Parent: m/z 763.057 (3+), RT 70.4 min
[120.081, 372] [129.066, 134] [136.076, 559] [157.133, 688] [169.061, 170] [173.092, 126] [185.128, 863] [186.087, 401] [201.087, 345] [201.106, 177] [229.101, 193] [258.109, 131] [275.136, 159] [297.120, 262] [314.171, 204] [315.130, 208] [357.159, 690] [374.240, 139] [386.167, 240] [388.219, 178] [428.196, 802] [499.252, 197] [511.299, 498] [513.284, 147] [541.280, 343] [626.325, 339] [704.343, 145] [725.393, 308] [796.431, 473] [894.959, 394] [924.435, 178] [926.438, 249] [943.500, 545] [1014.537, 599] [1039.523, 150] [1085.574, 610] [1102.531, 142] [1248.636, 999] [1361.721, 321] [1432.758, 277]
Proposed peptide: IAEGQPMQAIYAAFAVDHNIK (0.99)
Modifications: none | Chemical formula: C103H159N27O30S | Calculated monoisotopic mass: 2286.1467 Da | Bonds covered: 14 of 20 | Source protein: UbiD family decarboxylase (GQ588_10250, A0A857DJ56) | Position in protein: 345-365
Explained peaks:
[120.081, 372][F immonium] [129.066, 134][n/a] [136.076, 559][Y immonium] [157.133, 688][a2+] [169.061, 170][n/a] [173.092, 126][internal AE-CO] [185.128, 863][b2+] [186.087, 401][internal GQ] [201.087, 345][internal AE] [201.106, 177][internal PM-CO] [229.101, 193][internal PM] [258.109, 131][internal AEG] [275.136, 159][n/a] [297.120, 262][internal EGQ-H2O] [314.171, 204][b3+] [315.130, 208][internal EGQ] [357.159, 690][internal QPM] [374.240, 139][y3+] [386.167, 240][internal AEGQ] [388.219, 178][n/a] [428.196, 802][internal PMQA] [499.252, 197][b5+] [511.299, 498][y4+] [513.284, 147][n/a] [541.280, 343][internal PMQAI] [626.325, 339][y5+] [704.343, 145][internal PMQAIY] [725.393, 308][y6+] [796.431, 473][y7+] [894.959, 394][y16++] [924.435, 178][n/a] [926.438, 249][b9+] [943.500, 545][y8+] [1014.537, 599][y9+] [1039.523, 150][b10+] [1085.574, 610][y10+] [1102.531, 142][n/a] [1248.636, 999][y11+] [1361.721, 321][y12+] [1432.758, 277][y13+]

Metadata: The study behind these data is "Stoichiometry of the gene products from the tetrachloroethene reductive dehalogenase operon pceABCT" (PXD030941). Taxon: Dehalobacter restrictus. Proteins were subjected to digestion with trypsin. For these measurements the instrument was Orbitrap Exploris 480 and fragmentation was done by HCD.